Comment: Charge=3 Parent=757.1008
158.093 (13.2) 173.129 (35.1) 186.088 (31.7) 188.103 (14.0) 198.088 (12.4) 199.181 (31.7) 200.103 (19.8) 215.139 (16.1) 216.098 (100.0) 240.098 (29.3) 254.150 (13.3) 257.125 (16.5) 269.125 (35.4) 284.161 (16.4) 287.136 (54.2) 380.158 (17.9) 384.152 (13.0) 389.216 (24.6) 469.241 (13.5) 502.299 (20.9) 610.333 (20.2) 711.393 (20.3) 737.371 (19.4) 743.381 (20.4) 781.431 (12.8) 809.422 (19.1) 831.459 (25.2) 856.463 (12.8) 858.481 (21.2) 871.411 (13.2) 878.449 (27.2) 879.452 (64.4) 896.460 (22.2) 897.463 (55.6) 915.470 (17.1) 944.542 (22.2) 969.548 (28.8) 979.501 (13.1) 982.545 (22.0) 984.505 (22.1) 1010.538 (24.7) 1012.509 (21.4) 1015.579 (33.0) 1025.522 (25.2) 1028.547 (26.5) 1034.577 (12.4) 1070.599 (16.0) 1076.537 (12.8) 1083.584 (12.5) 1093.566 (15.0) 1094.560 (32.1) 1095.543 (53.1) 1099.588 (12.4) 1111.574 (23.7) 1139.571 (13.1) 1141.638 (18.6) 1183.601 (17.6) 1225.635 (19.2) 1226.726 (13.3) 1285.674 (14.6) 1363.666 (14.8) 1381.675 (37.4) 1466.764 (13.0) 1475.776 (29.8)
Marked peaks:
* 389.216 = y3 +NQK
* 502.299 = y4 +I
* 831.459 = y7 +DTI
* 944.542 = y8 +I
* 1015.579 = y9 +A
* 969.548 = b9
* 1070.599 = b10 +T
* 1141.638 = b11 +A
* 199.181 = a2
First choice: IIGDRQTGKTAIAIDTIINQK (prob. 90%)
PTMs: none
Calculated monoisotopic mass: 2268.2801 Da
Mass error: +0.2 ppm
Intensity explained: 15%
Protein's organism: Caenorhabditis elegans
Measured neutral mass: 2268.281 Da
Termini: one end was not made by the enzyme
Order taken from the database: I1-K9, D15-I17, N19-K21

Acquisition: This one is from Caenorhabditis elegans. Sample details: strain: syp-4::ha(ie29); gfp::cosa-1(meIs8); genotype: HA-tagged SYP-4, GFP-tagged COSA-1; material: meiotic nuclei from germline; time: young adult (48 hours after L1); medium: peptone-enriched nematode growth medium with E. coli OP50; treatment: bait: anti-HA antibody (SYP-4::HA); extract: anti-HA immunoprecipitation, in-gel digestion. Proteolysis was carried out with chymotrypsin.